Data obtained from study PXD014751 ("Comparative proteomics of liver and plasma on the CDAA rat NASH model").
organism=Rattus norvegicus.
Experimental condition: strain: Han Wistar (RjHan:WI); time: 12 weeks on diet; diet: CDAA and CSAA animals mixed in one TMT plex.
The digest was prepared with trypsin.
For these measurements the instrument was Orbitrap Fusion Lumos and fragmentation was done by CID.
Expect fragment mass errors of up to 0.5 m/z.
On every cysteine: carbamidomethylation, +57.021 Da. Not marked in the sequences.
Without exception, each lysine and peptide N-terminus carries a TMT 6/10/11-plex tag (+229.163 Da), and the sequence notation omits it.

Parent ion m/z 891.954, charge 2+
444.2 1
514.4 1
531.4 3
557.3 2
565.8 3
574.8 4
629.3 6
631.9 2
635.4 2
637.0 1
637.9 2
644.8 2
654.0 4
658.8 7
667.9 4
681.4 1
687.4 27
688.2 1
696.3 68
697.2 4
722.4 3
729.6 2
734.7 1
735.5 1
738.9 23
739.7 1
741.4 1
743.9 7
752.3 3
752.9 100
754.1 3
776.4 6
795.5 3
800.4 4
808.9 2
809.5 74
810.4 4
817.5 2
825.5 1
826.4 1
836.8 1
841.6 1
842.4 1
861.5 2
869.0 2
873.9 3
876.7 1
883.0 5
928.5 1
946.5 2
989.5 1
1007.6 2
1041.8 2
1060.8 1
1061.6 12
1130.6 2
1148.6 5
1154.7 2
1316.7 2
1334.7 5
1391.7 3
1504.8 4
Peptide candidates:
  FHDFLGDSWGILF: high, 99%
Matched intensity: 75%
Backbone bonds with an ion: 9 of 12
Protein match: Peroxiredoxin-6 (Prdx6, O35244)
Fragment annotation: 635.4 (y5), 722.4 (y6 +S), 1154.7 (y10), 514.4 (b2 +FH), 629.3 (b3 +D), 776.4 (b4 +F), 1061.6 (b7 +LGD), 531.4 (b7++), 1148.6 (b8 +S), 1334.7 (b9 +W), 667.9 (b9++), 1391.7 (b10 +G), 696.3 (b10++), 1504.8 (b11 +I), 752.9 (b11++), 809.5 (b12++ +L), 928.5 (b6-H2O), 1130.6 (b8-H2O), 1316.7 (b9-H2O), 687.4 (b10-H2O++), 861.5 (a5), 883.0 (precursor-H2O++)